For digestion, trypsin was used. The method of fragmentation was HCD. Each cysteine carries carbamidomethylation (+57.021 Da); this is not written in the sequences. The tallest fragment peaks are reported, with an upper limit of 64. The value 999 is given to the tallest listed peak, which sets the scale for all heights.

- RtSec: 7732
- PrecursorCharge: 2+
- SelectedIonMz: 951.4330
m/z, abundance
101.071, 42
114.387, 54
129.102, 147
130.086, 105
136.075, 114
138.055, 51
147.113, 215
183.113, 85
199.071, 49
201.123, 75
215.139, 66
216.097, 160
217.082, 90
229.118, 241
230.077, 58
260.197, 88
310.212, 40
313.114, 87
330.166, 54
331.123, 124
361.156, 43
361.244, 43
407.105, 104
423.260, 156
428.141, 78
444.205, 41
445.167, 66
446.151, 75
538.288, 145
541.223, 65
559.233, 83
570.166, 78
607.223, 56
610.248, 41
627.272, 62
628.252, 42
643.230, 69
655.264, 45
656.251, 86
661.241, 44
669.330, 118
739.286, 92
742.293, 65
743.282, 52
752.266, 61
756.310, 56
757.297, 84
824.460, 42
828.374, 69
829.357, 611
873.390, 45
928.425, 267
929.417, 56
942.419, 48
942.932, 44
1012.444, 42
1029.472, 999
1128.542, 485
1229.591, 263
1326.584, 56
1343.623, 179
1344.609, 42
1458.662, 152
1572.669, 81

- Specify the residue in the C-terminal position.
  Lysine (K)

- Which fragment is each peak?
  - y1 +K, 147.113
- y2 +I, 260.197
- y3 +Y, 423.260
- y4 +D, 538.288
- y5 +M, 669.330
- y6 +C, 829.357
- y7 +V, 928.425
- y8 +T, 1029.472
- y9 +V, 1128.542
- y10 +T, 1229.591
- y11 +N, 1343.623
- y12 +D, 1458.662
- b2 +ID, 229.118
- b3 +T, 330.166
- b4 +N, 444.205
- b5 +D, 559.233
- b8 +NTV, 873.390
- y1-H2O, 129.102
- y1-NH3, 130.086
- y8-NH3, 1012.444
- y11-NH3, 1326.584
- y14-H2O++, 828.374
- b5-H2O, 541.223
- b6-H2O, 655.264
- b6-NH3, 656.251
- b7-H2O, 756.310
- b7-NH3, 757.297
- a2, 201.123
- prec-H2O++, 942.419
- prec-NH3++, 942.932
- DT-H2O internal, 199.071
- TN internal, 216.097
- DT internal, 217.082
- ND internal, 230.077
- DTN-H2O internal, 313.114
- DTN internal, 331.123
- TVC internal, 361.156
- CMD internal, 407.105
- TNDN internal, 445.167
- DTND internal, 446.151
- CMDY internal, 570.166
- immonium Y, 136.075

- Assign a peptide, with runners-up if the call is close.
  IDTNDNTVTVCMDYIK
How sure: secure, 99%
Runners-up: none close

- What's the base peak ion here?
  m/z 1029.472 is due to y8, that is, the last 8 residues (TVCMDYIK), charge 1+.

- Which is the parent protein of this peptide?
  Muscleblind-like protein 1 (MBNL1, Q9NR56), residues 211 to 226.

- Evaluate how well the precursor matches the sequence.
  Calc. m/z 951.4346, error -1.7 ppm.